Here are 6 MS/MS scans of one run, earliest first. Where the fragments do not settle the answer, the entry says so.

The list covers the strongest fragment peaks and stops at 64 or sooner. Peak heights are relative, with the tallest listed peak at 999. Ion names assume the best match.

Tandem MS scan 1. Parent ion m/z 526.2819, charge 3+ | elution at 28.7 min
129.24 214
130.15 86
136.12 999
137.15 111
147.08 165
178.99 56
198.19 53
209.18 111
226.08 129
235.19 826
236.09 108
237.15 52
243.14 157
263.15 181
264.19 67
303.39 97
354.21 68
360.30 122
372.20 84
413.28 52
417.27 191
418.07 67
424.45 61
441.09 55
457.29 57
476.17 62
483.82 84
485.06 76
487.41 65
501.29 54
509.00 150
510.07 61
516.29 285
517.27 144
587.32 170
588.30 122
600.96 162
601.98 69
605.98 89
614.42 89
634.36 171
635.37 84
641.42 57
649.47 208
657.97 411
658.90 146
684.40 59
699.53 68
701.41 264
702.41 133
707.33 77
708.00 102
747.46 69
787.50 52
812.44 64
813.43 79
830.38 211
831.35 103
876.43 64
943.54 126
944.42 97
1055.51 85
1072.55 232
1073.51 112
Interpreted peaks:
y1 +K	147.08
y4 +NGV	417.27
y4 2+	209.18
y5 +V	516.29
y6 +A	587.32
y7 +N	701.41
y8 +Q(+0.98)	830.38
y9 +I	943.54
y10 +E	1072.55
y11 2+ +K	600.96
y12 2+ +N	657.97
b2 +YV	263.15
b5 +NKE	634.36
b6 +I	747.46
b7 +Q(+0.98)	876.43
y7-NH3	684.40
y8-NH3	813.43
y10-NH3	1055.51
a2	235.19
imm. Y	136.12
y4 13C	418.07
b5 13C	635.37
y7 13C	702.41
y8 13C	831.35
y9 13C	944.42
y10 13C	1073.51
Best hit: YVNKEIQ(+0.98)NAVNGVK (leaning); YVNKEIQN(+0.98)AVNGVK (doubtful); YVNKEIQNAVN(+0.98)GVK (doubtful)
Observed mass: 1575.824 Da

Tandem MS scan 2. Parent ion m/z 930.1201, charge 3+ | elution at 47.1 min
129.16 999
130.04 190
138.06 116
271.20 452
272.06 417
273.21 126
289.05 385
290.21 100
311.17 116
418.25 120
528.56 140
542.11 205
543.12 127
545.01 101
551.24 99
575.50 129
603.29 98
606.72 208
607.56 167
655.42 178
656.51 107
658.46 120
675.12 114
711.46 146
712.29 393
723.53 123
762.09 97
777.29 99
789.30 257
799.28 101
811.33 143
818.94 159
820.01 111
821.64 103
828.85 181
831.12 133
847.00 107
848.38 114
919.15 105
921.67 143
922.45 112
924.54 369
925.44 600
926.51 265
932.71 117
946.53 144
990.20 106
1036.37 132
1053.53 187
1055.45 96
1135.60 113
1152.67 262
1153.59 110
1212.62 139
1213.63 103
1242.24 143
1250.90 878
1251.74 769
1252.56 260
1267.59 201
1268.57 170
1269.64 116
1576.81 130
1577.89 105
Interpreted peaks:
y5	712.29
y6 +V	811.33
y7 +N	925.44
y8 +Q	1053.53
y10 +DV	1267.59
y13 +PLV	1576.81
y21 2+	1250.90
b2 +C(+57.02)K	289.05
b8	946.53
b10 +HE	1212.62
b11 2+ +P	655.42
b14 2+ +LVD	818.94
b16 2+ +VQ	932.71
y1-H2O	129.16
y9-NH3	1135.60
b2-H2O	271.20
y19 2+ or y9	1152.67
precursor-H2O 3+	924.54
y7 13C	926.51
b10 13C	1213.63
y10 13C	1268.57
y13 13C	1577.89
Best hit: C(+57.02)KPVNTFVHEPLVDVQNVC(+57.02)FQ(+0.98)EK (fairly confident)
Observed mass: 2787.338 Da

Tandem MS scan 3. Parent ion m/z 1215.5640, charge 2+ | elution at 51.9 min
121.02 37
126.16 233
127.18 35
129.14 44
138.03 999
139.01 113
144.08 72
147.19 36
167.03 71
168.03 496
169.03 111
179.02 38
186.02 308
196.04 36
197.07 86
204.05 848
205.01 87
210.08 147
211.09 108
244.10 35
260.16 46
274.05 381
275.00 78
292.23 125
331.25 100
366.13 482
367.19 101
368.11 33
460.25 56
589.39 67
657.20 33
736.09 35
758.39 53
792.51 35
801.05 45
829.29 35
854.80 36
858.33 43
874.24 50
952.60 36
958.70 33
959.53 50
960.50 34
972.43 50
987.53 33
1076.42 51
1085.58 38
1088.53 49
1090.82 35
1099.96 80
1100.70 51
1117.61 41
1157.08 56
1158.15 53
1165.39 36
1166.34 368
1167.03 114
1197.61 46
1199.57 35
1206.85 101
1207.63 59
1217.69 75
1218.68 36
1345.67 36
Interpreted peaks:
y1 +K	147.19
y2 +I	260.16
y3 +A	331.25
y4 +Q(+0.98)	460.25
y5 +E	589.39
y8 +EQI	959.53
y9 +E	1088.53
y10 +E	1217.69
y11 +Q	1345.67
y20 2+	1117.61
y21 2+ +P	1166.34
b2 +VP	197.07
b10	972.43
b11 +L	1085.58
y1-H2O	129.14
y10-H2O	1199.57
b2-H2O	179.02
a9	829.29
precursor-H2O 2+	1206.85
y8 13C	960.50
y10 13C	1218.68
Best hit: VPGQGSSEDDLQEEEQIEQ(+0.98)AIK (confident)
Observed mass: 2429.113 Da

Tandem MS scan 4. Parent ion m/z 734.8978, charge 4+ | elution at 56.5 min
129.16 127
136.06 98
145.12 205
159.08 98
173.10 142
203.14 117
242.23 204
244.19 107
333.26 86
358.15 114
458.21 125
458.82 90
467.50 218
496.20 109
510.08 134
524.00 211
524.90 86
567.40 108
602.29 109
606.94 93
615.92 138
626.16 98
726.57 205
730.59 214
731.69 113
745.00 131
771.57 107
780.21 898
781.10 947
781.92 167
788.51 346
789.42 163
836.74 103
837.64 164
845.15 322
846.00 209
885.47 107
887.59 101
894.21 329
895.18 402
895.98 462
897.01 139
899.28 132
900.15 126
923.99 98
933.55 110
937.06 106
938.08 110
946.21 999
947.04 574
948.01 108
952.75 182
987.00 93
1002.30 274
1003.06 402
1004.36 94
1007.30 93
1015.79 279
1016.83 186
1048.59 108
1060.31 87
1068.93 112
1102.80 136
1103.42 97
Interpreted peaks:
y3 +GEK	333.26
y4 +Y	496.20
y5 +A	567.40
y13 2+	745.00
y14 2+ +S	788.51
y15 2+ +L	845.15
y16 2+ +T	895.18
y17 2+ +T	946.21
y20 2+ +SLL	1102.80
b8	933.55
b8 2+	467.50
b9 2+ +L	524.00
b16 3+	606.94
b19 2+ +CSQ	1068.93
y1-H2O	129.16
b5-H2O	602.29
b2 or b4 2+	242.23
precursor-H2O 4+	730.59
imm. Y	136.06
Best hit: LQLKHLSLLTTLSNRVCSQYAAYGEK (confident)
Observed mass: 2935.562 Da

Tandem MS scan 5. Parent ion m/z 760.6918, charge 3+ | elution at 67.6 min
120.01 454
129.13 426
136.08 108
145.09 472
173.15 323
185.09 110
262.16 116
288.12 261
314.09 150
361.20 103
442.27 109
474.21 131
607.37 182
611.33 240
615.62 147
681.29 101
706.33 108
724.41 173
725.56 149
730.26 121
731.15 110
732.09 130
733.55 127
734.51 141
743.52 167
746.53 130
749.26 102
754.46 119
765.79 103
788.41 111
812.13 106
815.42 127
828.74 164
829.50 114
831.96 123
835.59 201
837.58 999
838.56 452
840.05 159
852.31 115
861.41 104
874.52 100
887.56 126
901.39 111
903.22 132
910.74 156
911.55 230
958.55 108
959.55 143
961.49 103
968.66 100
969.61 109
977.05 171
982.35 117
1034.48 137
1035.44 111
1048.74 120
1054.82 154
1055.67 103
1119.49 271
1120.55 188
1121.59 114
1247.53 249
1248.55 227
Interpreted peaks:
y2 +SR	262.16
y3 +V	361.20
y4 +L	474.21
y5 +H	611.33
y6 +I	724.41
y7 +Y	887.56
y8 +A	958.55
y10 +Q(+0.98)C(+57.02)	1247.53
y11 2+ +I	681.29
y14 2+ +PDT	837.58
y16 2+ +DF	968.66
y18 2+ +DG	1054.82
b2 +TA	173.15
b3 +D	288.12
b15 2+	835.59
a2	145.09
imm. F	120.01
imm. Y	136.08
y10 13C	1248.55
Best hit: TADGDFPDTIQ(+0.98)C(+57.02)AYIHLVSR (leaning)
Observed mass: 2279.054 Da

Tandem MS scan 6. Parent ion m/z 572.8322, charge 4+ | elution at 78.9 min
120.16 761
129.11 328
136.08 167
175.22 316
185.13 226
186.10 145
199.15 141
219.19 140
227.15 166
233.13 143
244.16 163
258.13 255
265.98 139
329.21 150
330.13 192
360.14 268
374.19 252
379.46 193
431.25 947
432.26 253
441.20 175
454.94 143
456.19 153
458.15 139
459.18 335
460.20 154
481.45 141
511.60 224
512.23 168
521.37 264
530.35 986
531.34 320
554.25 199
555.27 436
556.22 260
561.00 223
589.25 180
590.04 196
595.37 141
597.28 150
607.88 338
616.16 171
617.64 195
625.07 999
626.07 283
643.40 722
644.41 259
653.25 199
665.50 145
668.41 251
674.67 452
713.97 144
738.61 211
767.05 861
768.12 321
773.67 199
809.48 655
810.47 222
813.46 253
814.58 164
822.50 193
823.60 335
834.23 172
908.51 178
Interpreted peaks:
y1 +R	175.22
y3 +QG	360.14
y4 +A	431.25
y5 +V	530.35
y6 +L	643.40
y8 +GL	813.46
b4 2+	219.19
b11 2+	589.25
b12 2+ +A	625.07
b13 2+ +V	674.67
b14 2+ +Q	738.61
b15 2+ +G	767.05
b16 2+ +L	823.60
b13-H2O 2+	665.50
y4 13C	432.26
y5 13C	531.34
y6 13C	644.41
y8 13C	814.58
Best hit: LDAHKVLSALQ(+0.98)AVQGLLVAQGR (leaning)
Observed mass: 2287.300 Da

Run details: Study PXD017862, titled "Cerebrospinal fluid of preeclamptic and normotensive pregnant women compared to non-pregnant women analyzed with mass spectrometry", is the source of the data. The sample derives from Homo sapiens. Experimental condition: material: cerebrospinal fluid; clinical group: non-pregnant. Protease: trypsin. For these measurements the instrument was Orbitrap Fusion Lumos and fragmentation was done by HCD. Fragment m/z values are accurate only to about 0.5.